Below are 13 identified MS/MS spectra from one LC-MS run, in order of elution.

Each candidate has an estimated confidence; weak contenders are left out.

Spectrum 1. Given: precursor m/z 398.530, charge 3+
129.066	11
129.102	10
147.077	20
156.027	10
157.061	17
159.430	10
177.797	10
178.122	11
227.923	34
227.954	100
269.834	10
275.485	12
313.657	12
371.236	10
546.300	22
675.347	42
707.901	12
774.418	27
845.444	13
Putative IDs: {"SSSSAVEDQKR": "good, 90%"}
Backbone bonds with an ion: 4 of 10
Ion assignments:
147.08 → a2+
157.06 → b2-H2O+
546.30 → y4+
675.35 → y5+
774.42 → y6+
845.44 → y7+

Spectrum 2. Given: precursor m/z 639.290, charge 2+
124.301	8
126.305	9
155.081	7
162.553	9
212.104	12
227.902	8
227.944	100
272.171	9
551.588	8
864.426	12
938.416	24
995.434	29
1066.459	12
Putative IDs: {"GGPAGPYC[Carbamidomethyl]QSQR": "good, 90%"}
Backbone bonds with an ion: 3 of 11
Ion assignments:
212.10 → b3+
938.42 → y7+
995.43 → y8+
1066.46 → y9+

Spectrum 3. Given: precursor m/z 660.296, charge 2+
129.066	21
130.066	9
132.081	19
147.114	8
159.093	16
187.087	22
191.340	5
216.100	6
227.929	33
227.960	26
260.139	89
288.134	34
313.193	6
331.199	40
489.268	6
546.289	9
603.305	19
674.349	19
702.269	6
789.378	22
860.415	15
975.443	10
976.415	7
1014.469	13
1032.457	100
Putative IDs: {"TWGDADAGGGTPSK": "firm, 99%"}
Backbone bonds with an ion: 10 of 13
Ion assignments:
129.07 → int. AG
147.11 → y1+
159.09 → W immonium
216.10 → int. GGT
260.14 → a2+
288.13 → b2+
313.19 → y3-H2O+
331.20 → y3+
489.27 → y5+
546.29 → y6+
603.31 → y7+
674.35 → y8+
789.38 → y9+
860.42 → y10+
975.44 → y11+
1032.46 → y12+

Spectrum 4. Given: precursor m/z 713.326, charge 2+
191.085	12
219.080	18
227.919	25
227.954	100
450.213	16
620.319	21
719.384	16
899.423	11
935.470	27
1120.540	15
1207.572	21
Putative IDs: {"M[Oxidation]ASGQSEVAVGMSR": "good, 90%"}
Backbone bonds with an ion: 6 of 13
Ion assignments:
191.09 → a2+
219.08 → b2+
450.21 → y4+
620.32 → y6+
719.38 → y7+
935.47 → y9+
1120.54 → y11+
1207.57 → y12+

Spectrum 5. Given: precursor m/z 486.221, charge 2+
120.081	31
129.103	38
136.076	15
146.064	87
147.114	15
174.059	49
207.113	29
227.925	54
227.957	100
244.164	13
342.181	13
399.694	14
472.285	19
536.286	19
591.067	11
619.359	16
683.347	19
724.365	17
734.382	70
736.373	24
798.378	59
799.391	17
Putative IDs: {"[Acetyl]-MDFNM[Oxidation]KK": "firm, 98%"}
Backbone bonds with an ion: 4 of 6
Ion assignments:
120.08 → F immonium
129.10 → y1-H2O+
146.06 → a1+
147.11 → y1+
174.06 → b1+
342.18 → y5++
399.69 → y6++
472.29 → y4-CH4SO+
536.29 → y4+
619.36 → y5-CH4SO+
683.35 → y5+
734.38 → y6-CH4SO+
798.38 → y6+

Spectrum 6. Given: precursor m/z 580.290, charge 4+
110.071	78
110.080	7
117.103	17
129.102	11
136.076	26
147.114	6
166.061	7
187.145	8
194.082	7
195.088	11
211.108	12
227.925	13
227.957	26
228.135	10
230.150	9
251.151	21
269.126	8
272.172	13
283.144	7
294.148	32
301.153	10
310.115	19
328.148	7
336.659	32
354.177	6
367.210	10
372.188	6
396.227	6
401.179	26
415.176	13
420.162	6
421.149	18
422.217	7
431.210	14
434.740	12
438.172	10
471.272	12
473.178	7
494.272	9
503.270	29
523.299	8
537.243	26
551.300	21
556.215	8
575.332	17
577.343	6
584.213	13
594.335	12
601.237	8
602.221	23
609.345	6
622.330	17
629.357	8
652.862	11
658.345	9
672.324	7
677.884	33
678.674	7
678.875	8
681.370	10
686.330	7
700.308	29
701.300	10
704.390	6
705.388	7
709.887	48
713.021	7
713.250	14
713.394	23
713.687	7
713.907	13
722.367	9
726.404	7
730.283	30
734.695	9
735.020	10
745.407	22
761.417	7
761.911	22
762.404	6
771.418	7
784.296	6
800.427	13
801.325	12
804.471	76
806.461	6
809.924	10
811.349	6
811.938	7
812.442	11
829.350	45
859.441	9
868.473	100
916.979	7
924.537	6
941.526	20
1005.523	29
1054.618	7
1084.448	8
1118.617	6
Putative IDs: {"VQGHDYEAGGSVIHPLNLHM[Oxidation]K": "firm, 99%"}
Backbone bonds with an ion: 18 of 20
Ion assignments:
110.07 → H immonium
129.10 → y1-H2O+
136.08 → Y immonium
147.11 → y1+
195.09 → int. GH
211.11 → b2-NH3+
228.14 → b2+
230.15 → y2-CH4SO+
251.15 → int. IH
269.13 → b5++
294.15 → y2+
301.15 → int. GGSV
310.12 → int. GHD
367.21 → y3-CH4SO+
415.18 → b7++
422.22 → b4+
431.21 → y3+
434.74 → y7++
438.17 → int. QGHD
471.27 → y8-CH4SO++
473.18 → int. GHDY
503.27 → y8++
537.24 → b5+
551.30 → y9-NH3++
575.33 → int. PLNLH
577.34 → y10-CH4SO++
594.34 → y5-CH4SO+
609.35 → y10++
652.86 → y11++
658.35 → y5+
677.88 → y13-CH4SO++
678.67 → y18+++
681.37 → y12++
700.31 → b6+
709.89 → y13++
722.37 → int. PLNLHM[Oxidation]
745.41 → y14++
771.42 → y6+
804.47 → y7-CH4SO+
809.92 → y15++
811.35 → b7-H2O+
829.35 → b7+
868.47 → y7+
1005.52 → y8+
1054.62 → y9-CH4SO+
1084.45 → b11-NH3+
1118.62 → y9+

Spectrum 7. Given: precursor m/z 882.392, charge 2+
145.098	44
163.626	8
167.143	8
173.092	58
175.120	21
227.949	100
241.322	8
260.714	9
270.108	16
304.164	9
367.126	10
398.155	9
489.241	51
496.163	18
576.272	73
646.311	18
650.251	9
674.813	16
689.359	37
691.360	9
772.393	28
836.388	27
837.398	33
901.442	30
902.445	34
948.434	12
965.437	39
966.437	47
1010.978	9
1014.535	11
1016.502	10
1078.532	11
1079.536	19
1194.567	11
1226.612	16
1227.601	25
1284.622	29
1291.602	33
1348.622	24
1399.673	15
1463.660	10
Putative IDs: {"TAEDGPDLEM[Oxidation]LSGQER": "firm, 99%"}
Backbone bonds with an ion: 9 of 15
Ion assignments:
145.10 → a2+
173.09 → b2+
175.12 → y1+
270.11 → int. DGP
304.16 → y2+
489.24 → y4+
576.27 → y5+
689.36 → y6+
772.39 → y7-CH4SO+
836.39 → y7+
901.44 → y8-CH4SO+
902.45 → y8-CH4SO+ M+1
965.44 → y8+
966.44 → y8+ M+1
1078.53 → y9+

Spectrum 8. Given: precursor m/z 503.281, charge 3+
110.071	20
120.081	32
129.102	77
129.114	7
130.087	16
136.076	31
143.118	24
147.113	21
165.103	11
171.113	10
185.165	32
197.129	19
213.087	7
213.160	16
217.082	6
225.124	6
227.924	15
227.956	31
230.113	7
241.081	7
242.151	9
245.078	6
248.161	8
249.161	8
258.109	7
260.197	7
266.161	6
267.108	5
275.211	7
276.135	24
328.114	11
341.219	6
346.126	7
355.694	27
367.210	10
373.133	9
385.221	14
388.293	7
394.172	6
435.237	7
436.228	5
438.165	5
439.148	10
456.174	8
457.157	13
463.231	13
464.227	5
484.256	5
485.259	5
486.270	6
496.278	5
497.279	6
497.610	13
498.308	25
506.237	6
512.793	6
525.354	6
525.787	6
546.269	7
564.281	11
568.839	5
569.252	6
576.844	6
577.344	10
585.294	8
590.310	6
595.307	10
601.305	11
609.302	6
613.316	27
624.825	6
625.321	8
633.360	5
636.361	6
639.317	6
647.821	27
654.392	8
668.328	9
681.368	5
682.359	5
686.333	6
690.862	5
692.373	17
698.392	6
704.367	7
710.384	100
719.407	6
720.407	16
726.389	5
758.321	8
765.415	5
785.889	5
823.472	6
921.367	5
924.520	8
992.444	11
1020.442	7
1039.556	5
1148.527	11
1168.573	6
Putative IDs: {"[Gln->pyro-Glu]-QIMKEIQEHKIK": "good, 90%"}
Backbone bonds with an ion: 9 of 11
Ion assignments:
110.07 → H immonium
129.10 → y1-H2O+
130.09 → y1-NH3+
147.11 → y1+
197.13 → a2+
225.12 → b2+
260.20 → y2+
388.29 → y3+
484.26 → b4+
497.28 → precursor-H2O+++
497.61 → precursor-NH3+++
512.79 → y8++
525.35 → y4+
576.84 → y9++
624.83 → b10++
625.32 → b10++ M+1
633.36 → y10-H2O++
654.39 → y5+
681.37 → b11++
698.39 → a6+
726.39 → b6+
Probably co-isolated: VLQEDTLPDLHTK [z=3] - b2+ 213.16, y2+ 248.16, b3+ 341.22, y3+ 385.22, y4+ 498.31, b6+ 686.33, y6+ 710.38, y7+ 823.47, y8+ 924.52

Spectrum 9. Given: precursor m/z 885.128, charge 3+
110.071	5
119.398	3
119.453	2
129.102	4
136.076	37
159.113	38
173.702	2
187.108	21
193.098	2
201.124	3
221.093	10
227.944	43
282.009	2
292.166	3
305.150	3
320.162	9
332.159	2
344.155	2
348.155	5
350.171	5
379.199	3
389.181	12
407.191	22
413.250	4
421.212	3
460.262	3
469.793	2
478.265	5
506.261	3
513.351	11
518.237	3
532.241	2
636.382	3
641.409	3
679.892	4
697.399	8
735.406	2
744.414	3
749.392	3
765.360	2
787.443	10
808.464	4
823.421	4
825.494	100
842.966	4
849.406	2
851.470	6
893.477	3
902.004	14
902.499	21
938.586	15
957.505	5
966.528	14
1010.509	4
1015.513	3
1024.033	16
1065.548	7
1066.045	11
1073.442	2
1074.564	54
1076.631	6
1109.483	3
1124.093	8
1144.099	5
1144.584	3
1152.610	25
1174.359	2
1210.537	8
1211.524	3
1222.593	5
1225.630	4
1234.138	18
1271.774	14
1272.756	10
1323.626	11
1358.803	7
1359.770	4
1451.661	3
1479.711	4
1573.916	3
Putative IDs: {"SVYGVTDETQSQSPVHIPSQPIRK": "firm, 99%"}
Backbone bonds with an ion: 15 of 23
Ion assignments:
110.07 → H immonium
129.10 → y1-H2O+
136.08 → Y immonium
159.11 → a2+
187.11 → b2+
193.10 → int. YG-CO
201.12 → int. VT
221.09 → int. YG
320.16 → int. VYG
332.16 → b3-H2O+
344.16 → int. QSQ
350.17 → b3+
379.20 → a4+
389.18 → b4-H2O+
407.19 → b4+
413.25 → y7++
469.79 → y8++
478.27 → a5+
506.26 → b5+
513.35 → y4+
636.38 → y11++
641.41 → y5+
679.89 → y12++
735.41 → y13-NH3++
787.44 → y14++
808.46 → y7-NH3+
825.49 → y7+
842.97 → y15-NH3++
849.41 → b16-H2O++
851.47 → y15++
893.48 → y16-NH3++
902.00 → y16++
902.50 → y16++ M+1
938.59 → y8+
957.51 → y17-H2O++
966.53 → y17++
1015.51 → y18-NH3++
1024.03 → y18++
1065.55 → y19-H2O++
1066.05 → y19-NH3++
1074.56 → y19++
1124.09 → y20++
1144.10 → y21-NH3++
1152.61 → y21++
1225.63 → y22-NH3++
1234.14 → y22++
1271.77 → y11+
1358.80 → y12+

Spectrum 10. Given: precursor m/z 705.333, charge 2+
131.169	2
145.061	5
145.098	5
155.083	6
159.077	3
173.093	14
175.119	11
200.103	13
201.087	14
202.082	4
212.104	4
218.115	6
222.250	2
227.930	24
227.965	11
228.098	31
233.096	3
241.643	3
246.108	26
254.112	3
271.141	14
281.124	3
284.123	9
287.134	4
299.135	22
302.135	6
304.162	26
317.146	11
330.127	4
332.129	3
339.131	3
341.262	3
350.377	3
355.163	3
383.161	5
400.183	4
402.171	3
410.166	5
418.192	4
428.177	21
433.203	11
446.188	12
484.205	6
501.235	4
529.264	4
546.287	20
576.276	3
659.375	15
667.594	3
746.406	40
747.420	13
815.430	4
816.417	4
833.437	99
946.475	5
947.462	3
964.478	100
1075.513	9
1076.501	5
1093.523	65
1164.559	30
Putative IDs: {"SGTAEMSSILEER": "firm, 99%"}
Backbone bonds with an ion: 11 of 12
Ion assignments:
145.06 → b2+
145.10 → int. TA-CO
155.08 → int. TA-H2O
159.08 → int. GT
173.09 → int. TA
175.12 → y1+
201.09 → int. AE
218.12 → a3+
228.10 → b3-H2O+
246.11 → b3+
284.12 → int. TAE-H2O
287.13 → y2-NH3+
299.14 → b4-H2O+
302.14 → int. TAE
304.16 → y2+
317.15 → b4+
332.13 → int. AEM
418.19 → a5+
428.18 → b5-H2O+
433.20 → y3+
446.19 → b5+
529.26 → y4-NH3+
546.29 → y4+
659.38 → y5+
746.41 → y6+
815.43 → y7-H2O+
816.42 → y7-NH3+
833.44 → y7+
946.48 → y8-H2O+
964.48 → y8+
1075.51 → y9-H2O+
1076.50 → y9-NH3+
1093.52 → y9+
1164.56 → y10+

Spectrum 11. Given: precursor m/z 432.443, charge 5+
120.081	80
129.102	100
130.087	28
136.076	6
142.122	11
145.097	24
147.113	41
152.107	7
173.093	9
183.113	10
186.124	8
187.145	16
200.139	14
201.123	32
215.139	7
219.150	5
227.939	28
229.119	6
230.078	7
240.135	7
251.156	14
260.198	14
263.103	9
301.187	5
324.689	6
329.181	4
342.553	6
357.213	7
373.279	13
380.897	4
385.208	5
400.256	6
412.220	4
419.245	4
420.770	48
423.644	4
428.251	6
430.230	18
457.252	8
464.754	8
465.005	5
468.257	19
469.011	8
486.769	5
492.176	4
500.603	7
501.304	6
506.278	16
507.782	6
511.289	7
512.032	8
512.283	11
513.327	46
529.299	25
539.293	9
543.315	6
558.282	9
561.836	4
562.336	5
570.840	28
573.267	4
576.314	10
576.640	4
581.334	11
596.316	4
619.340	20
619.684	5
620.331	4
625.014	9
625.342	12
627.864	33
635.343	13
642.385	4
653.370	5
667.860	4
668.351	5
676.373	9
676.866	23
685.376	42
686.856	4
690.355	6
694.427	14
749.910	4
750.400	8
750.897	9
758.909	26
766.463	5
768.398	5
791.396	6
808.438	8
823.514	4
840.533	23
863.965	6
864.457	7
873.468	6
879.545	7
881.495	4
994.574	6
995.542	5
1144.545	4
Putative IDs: {"LTAKEVFDNDGKPRVDILK": "firm, 99%"}
Backbone bonds with an ion: 12 of 18
Ion assignments:
120.08 → F immonium
129.10 → y1-H2O+
130.09 → y1-NH3+
145.10 → int. TA-CO
147.11 → y1+
173.09 → int. TA
186.12 → int. GK
187.15 → y3++
200.14 → int. AK
201.12 → int. EV-CO
215.14 → b2+
229.12 → int. EV
230.08 → int. DN
260.20 → y2+
263.10 → int. FD
301.19 → int. TAK
329.18 → int. AKE
342.55 → y9+++
357.21 → int. KEV
373.28 → y3+
380.90 → y10+++
420.77 → y7++
428.25 → int. AKEV
430.23 → int. TAKE
457.25 → y12+++
468.26 → int. PRVD
492.18 → int. FDND
506.28 → y13+++
513.33 → y9++
539.29 → y14+++
543.32 → b5+
561.84 → y10-H2O++
562.34 → y10-H2O++ M+1
570.84 → y10++
625.01 → y16+++
627.86 → y11++
642.39 → b6+
676.37 → y12-H2O++
676.87 → y12-NH3++
685.38 → y12++
694.43 → int. PRVDIL
749.91 → y13-H2O++
750.40 → y13-NH3++
750.90 → y13-NH3++ M+1
758.91 → y13++
808.44 → y14++
823.51 → y7-NH3+
840.53 → y7+
863.97 → y15-H2O++
864.46 → y15-NH3++

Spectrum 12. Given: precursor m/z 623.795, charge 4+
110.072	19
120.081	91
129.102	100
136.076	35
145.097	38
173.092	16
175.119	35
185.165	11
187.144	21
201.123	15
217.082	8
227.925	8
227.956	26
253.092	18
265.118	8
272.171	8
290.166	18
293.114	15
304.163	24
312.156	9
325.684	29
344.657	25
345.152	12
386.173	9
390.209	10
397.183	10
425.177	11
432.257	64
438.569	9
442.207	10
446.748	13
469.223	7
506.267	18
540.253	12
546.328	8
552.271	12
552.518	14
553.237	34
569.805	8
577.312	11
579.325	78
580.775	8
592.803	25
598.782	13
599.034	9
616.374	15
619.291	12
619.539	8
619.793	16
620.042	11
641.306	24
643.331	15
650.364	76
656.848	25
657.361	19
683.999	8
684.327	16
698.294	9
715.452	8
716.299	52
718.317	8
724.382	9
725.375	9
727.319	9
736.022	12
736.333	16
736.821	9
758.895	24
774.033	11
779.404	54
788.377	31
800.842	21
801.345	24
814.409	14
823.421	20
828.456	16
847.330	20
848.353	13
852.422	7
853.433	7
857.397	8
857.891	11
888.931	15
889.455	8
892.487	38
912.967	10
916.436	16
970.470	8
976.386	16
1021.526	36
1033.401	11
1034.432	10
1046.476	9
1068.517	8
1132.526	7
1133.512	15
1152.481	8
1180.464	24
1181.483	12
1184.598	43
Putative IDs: {"TADHQYMEGFKYELEAFKER": "firm, 99%"}
Backbone bonds with an ion: 17 of 19
Ion assignments:
110.07 → H immonium
120.08 → F immonium
136.08 → Y immonium
145.10 → a2+
173.09 → b2+
175.12 → y1+
253.09 → int. DH
265.12 → int. YE-CO
290.17 → y4++
293.11 → int. YE
304.16 → y2+
325.68 → y5++
390.21 → y6++
397.18 → a4+
425.18 → b4+
432.26 → y3+
446.75 → y7++
506.27 → y12+++
553.24 → b5+
579.33 → y4+
580.78 → y18++++
592.80 → y9++
619.29 → precursor-H2O++++
619.54 → precursor-NH3++++
619.79 → precursor-NH3++++ M+1
620.04 → precursor-NH3++++ M+2
650.36 → y5+
656.85 → y10++
698.29 → b6-H2O+
716.30 → b6+
727.32 → b12-H2O++
758.90 → y12++
774.03 → y18+++
779.40 → y6+
800.84 → b13++
801.35 → b13++ M+1
814.41 → y13-H2O++
823.42 → y13++
847.33 → b7+
857.40 → b14++
857.89 → b14++ M+1
888.93 → y14++
892.49 → y7+
970.47 → y15++
976.39 → b8+
1021.53 → y8+
1033.40 → b9+
1152.48 → a10+
1180.46 → b10+
1184.60 → y9+

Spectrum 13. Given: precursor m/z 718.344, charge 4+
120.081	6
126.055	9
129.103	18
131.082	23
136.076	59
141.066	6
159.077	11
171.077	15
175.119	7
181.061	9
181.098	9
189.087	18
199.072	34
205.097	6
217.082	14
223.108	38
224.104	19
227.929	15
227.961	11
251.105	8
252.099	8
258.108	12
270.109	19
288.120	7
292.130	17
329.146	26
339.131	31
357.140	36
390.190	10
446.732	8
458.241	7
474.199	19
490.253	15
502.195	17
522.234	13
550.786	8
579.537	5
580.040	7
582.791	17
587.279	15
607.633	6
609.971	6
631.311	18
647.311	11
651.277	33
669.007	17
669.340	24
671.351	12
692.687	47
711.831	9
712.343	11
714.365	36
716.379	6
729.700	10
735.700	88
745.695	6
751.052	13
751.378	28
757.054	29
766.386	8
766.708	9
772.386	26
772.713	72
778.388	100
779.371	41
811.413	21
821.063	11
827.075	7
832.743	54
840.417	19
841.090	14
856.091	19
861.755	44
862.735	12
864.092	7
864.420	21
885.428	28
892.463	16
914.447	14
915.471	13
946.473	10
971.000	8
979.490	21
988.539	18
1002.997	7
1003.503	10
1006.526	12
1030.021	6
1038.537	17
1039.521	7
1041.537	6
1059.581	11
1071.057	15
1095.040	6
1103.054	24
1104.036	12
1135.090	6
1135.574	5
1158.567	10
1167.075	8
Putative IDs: {"ESASYQEALARLEEEGQSLKEEM[Oxidation]AR": "firm, 99%"}
Backbone bonds with an ion: 19 of 24
Ion assignments:
131.08 → int. SA-CO
136.08 → Y immonium
141.07 → int. SA-H2O
159.08 → int. SA
175.12 → y1+
189.09 → a2+
199.07 → b2-H2O+
217.08 → b2+
223.11 → int. SY-CO
251.11 → int. SY
258.11 → int. QE
270.11 → b3-H2O+
288.12 → b3+
292.13 → int. YQ
329.15 → int. QEA
357.14 → b4-H2O+
390.19 → y6++
446.73 → y7++
490.25 → y8++
522.23 → y4+
550.79 → y10-CH4SO++
582.79 → y10++
587.28 → y5-CH4SO+
607.63 → y15+++
631.31 → y16+++
647.31 → y11++
651.28 → y5+
669.01 → y17+++
669.34 → y17+++ M+1
692.69 → y18+++
711.83 → y12++
735.70 → y19+++
778.39 → y20+++
779.37 → y6+
832.74 → y21+++
861.76 → y22+++
885.43 → y23+++
892.46 → y7+
914.45 → y24+++
946.47 → y16++
979.49 → y8+
1003.00 → y17++
1003.50 → y17++ M+1
1006.53 → y18-CH4SO++
1030.02 → y18-NH3++
1038.54 → y18++
1103.05 → y19++
1158.57 → y20-NH3++
1167.08 → y20++

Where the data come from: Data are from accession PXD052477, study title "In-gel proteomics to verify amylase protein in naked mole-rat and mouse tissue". Species listed for the study: Mus musculus and Heterocephalus glaber. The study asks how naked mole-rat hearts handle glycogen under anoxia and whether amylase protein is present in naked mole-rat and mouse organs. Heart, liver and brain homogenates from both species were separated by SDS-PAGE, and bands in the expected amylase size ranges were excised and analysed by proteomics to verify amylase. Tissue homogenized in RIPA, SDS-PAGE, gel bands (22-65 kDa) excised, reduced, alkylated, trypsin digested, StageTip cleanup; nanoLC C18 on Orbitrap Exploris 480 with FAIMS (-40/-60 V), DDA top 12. Sample conditions: extract: in-gel tryptic digest. The protein sample was treated with trypsin for digestion. MS/MS on Orbitrap Exploris 480, fragmentation by HCD.